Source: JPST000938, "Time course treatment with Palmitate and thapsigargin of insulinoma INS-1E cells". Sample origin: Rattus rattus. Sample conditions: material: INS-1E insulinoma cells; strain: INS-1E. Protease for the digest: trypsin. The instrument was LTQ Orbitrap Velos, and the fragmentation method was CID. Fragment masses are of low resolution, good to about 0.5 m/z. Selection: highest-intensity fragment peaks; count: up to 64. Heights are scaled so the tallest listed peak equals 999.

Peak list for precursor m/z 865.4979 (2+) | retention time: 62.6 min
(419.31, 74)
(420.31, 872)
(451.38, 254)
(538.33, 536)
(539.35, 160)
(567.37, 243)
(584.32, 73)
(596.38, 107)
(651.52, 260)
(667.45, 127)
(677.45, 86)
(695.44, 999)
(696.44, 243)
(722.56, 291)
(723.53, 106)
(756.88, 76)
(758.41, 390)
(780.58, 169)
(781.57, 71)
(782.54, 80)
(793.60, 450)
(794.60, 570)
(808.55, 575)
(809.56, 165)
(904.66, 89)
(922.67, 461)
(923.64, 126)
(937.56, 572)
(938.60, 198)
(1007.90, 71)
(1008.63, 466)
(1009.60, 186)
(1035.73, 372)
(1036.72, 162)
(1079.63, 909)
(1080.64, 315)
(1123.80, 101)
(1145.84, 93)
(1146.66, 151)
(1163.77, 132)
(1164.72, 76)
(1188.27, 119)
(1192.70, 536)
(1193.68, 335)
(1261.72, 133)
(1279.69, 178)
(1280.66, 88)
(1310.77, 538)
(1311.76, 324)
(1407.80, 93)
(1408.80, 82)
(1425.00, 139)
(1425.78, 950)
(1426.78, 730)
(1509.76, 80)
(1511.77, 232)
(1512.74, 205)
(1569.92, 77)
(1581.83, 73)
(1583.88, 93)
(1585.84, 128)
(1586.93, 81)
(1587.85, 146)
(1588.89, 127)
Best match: [iTRAQ8plex]-DFQIEAAISK[iTRAQ8plex], probability 0.99
PTMs: an iTRAQ 8-plex tag on the N-terminus and an iTRAQ 8-plex tag on K10
Chemical formula: C64[13C]14H128N18[15N]2O23
Matched intensity: 69%
Bonds covered: 9 of 9
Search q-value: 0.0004
Protein match: Very long-chain specific acyl-CoA dehydrogenase, mitochondrial (Acadvl, P45953)
Position in protein: 410-419
Observed mass: 1728.981 Da
Fragment annotation:
| m/z | ion |
|---|---|
| 420.31 | b1 |
| 451.38 | y1 |
| 538.33 | y2 |
| 567.37 | b2 |
| 651.52 | y3 |
| 667.45 | a3 |
| 677.45 | b3-H2O |
| 695.44 | b3 |
| 696.44 | b3 isotope |
| 722.56 | y4 |
| 723.53 | y4 isotope |
| 780.58 | a4 |
| 793.60 | y5 |
| 808.55 | b4 |
| 809.56 | b4 isotope |
| 904.66 | y6-H2O |
| 922.67 | y6 |
| 923.64 | y6 isotope |
| 937.56 | b5 |
| 938.60 | b5 isotope |
| 1008.63 | b6 |
| 1009.60 | b6 isotope |
| 1035.73 | y7 |
| 1036.72 | y7 isotope |
| 1079.63 | b7 |
| 1080.64 | b7 isotope |
| 1145.84 | y8-H2O |
| 1146.66 | y8-NH3 |
| 1163.77 | y8 |
| 1192.70 | b8 |
| 1193.68 | b8 isotope |
| 1261.72 | b9-H2O |
| 1279.69 | b9 |
| 1280.66 | b9 isotope |
| 1310.77 | y9 |
| 1311.76 | y9 isotope |